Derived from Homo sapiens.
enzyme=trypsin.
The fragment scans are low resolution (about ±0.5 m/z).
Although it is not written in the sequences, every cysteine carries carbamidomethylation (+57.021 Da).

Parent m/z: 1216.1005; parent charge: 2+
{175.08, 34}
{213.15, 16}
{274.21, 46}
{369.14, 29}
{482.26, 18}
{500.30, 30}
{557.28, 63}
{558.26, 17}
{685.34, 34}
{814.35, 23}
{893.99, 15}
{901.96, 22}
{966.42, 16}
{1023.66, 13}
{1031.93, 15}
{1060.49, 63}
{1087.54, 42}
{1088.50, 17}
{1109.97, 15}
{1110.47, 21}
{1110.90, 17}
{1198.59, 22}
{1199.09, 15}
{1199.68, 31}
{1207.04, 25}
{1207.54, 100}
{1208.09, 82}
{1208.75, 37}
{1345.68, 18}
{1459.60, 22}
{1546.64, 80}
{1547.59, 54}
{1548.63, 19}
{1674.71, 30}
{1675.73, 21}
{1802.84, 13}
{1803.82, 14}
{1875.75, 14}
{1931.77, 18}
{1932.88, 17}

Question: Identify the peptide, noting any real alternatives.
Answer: {"VLSSIEQKSNEEGSEEKGPEVR": "99%"}

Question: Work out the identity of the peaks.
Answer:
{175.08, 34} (y1)
{213.15, 16} (b2)
{274.21, 46} (y2)
{369.14, 29} (b4-H2O)
{482.26, 18} (b5-H2O or y4-H2O)
{500.30, 30} (b5 or y4)
{557.28, 63} (y5)
{558.26, 17} (y5 iso1)
{685.34, 34} (y6)
{814.35, 23} (y7)
{893.99, 15} (n/a)
{901.96, 22} (y16++)
{966.42, 16} (y17++ or b18++)
{1023.66, 13} (n/a)
{1031.93, 15} (n/a)
{1060.49, 63} (n/a)
{1087.54, 42} (y10)
{1088.50, 17} (y10 iso1)
{1109.97, 15} (n/a)
{1110.47, 21} (y20++)
{1110.90, 17} (n/a)
{1198.59, 22} (b11-NH3 or y11-H2O)
{1199.09, 15} (n/a)
{1199.68, 31} (n/a)
{1207.04, 25} (n/a)
{1207.54, 100} (parent-H2O++)
{1208.09, 82} (n/a)
{1208.75, 37} (n/a)
{1345.68, 18} (y12)
{1459.60, 22} (y13)
{1546.64, 80} (y14)
{1547.59, 54} (y14 iso1)
{1548.63, 19} (n/a)
{1674.71, 30} (y15)
{1675.73, 21} (y15 iso1)
{1802.84, 13} (y16)
{1803.82, 14} (y16 iso1)
{1875.75, 14} (n/a)
{1931.77, 18} (y17)
{1932.88, 17} (y17 iso1)

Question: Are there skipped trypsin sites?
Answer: The count is 2, after K8 and K17.